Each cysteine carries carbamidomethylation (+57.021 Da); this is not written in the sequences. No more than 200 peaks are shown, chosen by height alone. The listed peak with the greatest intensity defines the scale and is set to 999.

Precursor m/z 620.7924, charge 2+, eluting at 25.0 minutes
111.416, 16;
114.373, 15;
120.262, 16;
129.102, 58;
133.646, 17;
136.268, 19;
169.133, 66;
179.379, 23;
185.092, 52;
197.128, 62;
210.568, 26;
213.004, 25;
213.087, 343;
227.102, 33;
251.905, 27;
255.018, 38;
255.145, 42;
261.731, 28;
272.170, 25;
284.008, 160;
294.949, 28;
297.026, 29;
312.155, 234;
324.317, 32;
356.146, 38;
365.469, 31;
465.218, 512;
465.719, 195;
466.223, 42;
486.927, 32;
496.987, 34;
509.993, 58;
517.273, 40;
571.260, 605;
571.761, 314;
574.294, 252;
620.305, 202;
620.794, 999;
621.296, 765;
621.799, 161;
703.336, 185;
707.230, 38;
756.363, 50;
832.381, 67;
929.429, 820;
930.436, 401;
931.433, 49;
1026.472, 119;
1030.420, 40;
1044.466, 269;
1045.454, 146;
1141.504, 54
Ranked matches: {"VPDPEEGSSAPR": "confident"}
Modifications: none
Theoretical neutral mass: 1239.5731 Da
Cleavages seen: 8 of 11
Protein: Centrosomal AT-AC splicing factor (CENATAC, Q86UT8)
Residues: 175-186
Organism: Homo sapiens
Precursor neutral mass: 1239.570 Da
Fragment annotation: 272.170 y2; 517.273 y5; 574.294 y6; 703.336 y7; 832.381 y8; 929.429 y9; 465.218 y9++; 1044.466 y10; 1141.504 y11; 571.260 y11++; 197.128 b2; 312.155 b3; 255.145 y2-NH3; 169.133 a2; 620.794 parent++; 185.092 int(PD-CO); 213.087 int(PD); 227.102 int(PE); 356.146 int(PEE); 465.719 y9++ isotope; 466.223 y9++ 2nd isotope; 571.761 y11++ isotope; 621.296 parent++ isotope; 621.799 parent++ 2nd isotope; 930.436 y9 isotope; 931.433 y9 2nd isotope

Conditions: Material from Homo sapiens was analysed. Precursor fragmentation: HCD.